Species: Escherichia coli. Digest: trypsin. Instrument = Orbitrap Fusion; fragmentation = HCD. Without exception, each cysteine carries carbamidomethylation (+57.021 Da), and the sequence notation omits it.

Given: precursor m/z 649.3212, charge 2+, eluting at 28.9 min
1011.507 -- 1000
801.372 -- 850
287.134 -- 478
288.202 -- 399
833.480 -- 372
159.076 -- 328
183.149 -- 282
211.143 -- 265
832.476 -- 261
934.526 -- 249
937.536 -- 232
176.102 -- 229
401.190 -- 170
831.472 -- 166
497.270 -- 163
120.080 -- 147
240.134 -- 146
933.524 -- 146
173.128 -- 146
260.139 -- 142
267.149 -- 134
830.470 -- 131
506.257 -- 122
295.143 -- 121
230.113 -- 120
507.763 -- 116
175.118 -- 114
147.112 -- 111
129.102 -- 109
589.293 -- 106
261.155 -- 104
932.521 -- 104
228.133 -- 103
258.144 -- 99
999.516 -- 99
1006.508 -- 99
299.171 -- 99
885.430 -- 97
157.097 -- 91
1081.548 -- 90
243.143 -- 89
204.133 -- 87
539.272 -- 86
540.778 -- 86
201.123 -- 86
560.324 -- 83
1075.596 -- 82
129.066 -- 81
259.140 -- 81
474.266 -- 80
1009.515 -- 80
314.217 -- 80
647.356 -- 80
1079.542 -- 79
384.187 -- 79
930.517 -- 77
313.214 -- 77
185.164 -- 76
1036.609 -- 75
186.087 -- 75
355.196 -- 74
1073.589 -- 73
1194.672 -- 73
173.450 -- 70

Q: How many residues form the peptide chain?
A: Number of residues: 12.

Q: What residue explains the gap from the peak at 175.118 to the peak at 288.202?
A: The spacing comes out at 113.084. That corresponds to leucine or isoleucine (L/I), residue mass 113.084.

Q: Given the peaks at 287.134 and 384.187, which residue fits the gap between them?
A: The observed gap, 97.053, agrees with the residue mass of proline (P), 97.053.

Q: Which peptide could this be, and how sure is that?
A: TGQPLPDDADLR (99%)

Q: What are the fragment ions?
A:
b2: 159.076
y1: 175.118
a3: 259.140
b3: 287.134
y2: 288.202
b4: 384.187
y7++: 401.190
y4: 474.266
b5: 497.270
y9++: 506.257
y5: 589.293
y7: 801.372
y9: 1011.507

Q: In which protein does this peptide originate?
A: Met repressor (metJ, P0A8U8), residues 67 to 78.

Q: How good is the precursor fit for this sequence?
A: The computed m/z is 649.3228; the error is therefore -2.4 ppm.

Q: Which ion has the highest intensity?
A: The signal at m/z 1011.507 corresponds to y9, namely the last 9 residues (PLPDDADLR), charge 1+.